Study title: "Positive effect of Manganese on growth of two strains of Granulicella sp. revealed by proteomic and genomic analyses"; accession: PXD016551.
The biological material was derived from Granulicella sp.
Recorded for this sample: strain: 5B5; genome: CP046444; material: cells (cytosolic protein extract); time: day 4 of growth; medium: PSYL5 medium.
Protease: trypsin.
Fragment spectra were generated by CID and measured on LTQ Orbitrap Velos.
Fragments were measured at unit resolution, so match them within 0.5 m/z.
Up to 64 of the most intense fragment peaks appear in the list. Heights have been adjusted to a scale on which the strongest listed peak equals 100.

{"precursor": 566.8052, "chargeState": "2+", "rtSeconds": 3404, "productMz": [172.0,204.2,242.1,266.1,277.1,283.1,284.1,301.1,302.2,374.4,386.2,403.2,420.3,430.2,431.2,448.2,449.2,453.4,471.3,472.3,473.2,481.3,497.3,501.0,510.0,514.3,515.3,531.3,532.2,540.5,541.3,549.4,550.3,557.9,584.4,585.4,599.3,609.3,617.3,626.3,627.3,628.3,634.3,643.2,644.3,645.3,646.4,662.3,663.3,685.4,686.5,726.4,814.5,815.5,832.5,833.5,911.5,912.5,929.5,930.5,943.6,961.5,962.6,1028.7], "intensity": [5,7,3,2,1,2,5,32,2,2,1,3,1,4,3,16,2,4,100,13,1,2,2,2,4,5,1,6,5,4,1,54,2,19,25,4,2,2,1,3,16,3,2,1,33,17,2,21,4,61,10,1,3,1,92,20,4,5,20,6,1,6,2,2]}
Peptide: NGEFTIPGLGK
Reliability: about even
Close rivals: NGEFTIPGIGK (about even)
Observed mass: 1131.596 Da
What each peak is for the first candidate: 471.3 y5; 832.5 y8; 685.4 y7; 549.4 b5; 644.3 b6-H2O; 301.1 b3; 584.4 y6; 662.3 b6; 833.5 y8 isotope; 929.5 b9; 557.9 precursor-H2O 2+; 448.2 b4; 472.3 y5 isotope; 686.5 y7 isotope; 204.2 y2; 961.5 y9; 531.3 b5-H2O; 930.5 b9 isotope; 172.0 b2; 284.1 b3-NH3; 912.5 b9-NH3; 911.5 b9-H2O; 453.4 y5-H2O; 430.2 b4-H2O; 663.3 b6 isotope; 585.4 y6 isotope; 814.5 y8-H2O; 634.3 a6; 283.1 b3-H2O; 550.3 b5 isotope; 449.2 b4 isotope; 962.6 y9 isotope